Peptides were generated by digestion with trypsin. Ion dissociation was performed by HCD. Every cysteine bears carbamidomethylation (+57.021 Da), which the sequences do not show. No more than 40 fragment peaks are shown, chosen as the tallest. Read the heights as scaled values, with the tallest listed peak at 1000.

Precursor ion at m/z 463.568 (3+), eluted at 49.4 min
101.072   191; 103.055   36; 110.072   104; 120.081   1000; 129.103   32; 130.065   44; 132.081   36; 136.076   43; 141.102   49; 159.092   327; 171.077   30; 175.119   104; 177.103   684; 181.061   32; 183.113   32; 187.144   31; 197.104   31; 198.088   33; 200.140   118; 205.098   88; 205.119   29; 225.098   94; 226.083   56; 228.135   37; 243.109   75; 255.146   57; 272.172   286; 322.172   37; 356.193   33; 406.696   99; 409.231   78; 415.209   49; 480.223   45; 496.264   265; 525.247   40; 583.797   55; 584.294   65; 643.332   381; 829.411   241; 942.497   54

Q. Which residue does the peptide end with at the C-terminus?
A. R (arginine).

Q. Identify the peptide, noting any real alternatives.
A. GFQNLWFSHPR
Confidence: high, 99%
Other contenders: none

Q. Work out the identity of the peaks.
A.
* 101.072 = imm. Q
* 110.072 = imm. H
* 120.081 = imm. F
* 159.092 = imm. W
* 175.119 = y1
* 177.103 = a2
* 197.104 = internal SH-CO
* 200.140 = internal NL-CO
* 205.098 = b2
* 205.119 = y3++
* 225.098 = internal SH
* 228.135 = internal NL
* 243.109 = internal QN
* 255.146 = y2-NH3
* 272.172 = y2
* 322.172 = y5++
* 356.193 = internal QNL
* 406.696 = y6-NH3++
* 409.231 = y3
* 415.209 = y6++
* 496.264 = y4
* 583.797 = y9-H2O++
* 584.294 = y9-NH3++
* 643.332 = y5
* 829.411 = y6
* 942.497 = y7

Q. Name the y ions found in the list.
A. y1, y2, y3, y4, y5, y6 and y7.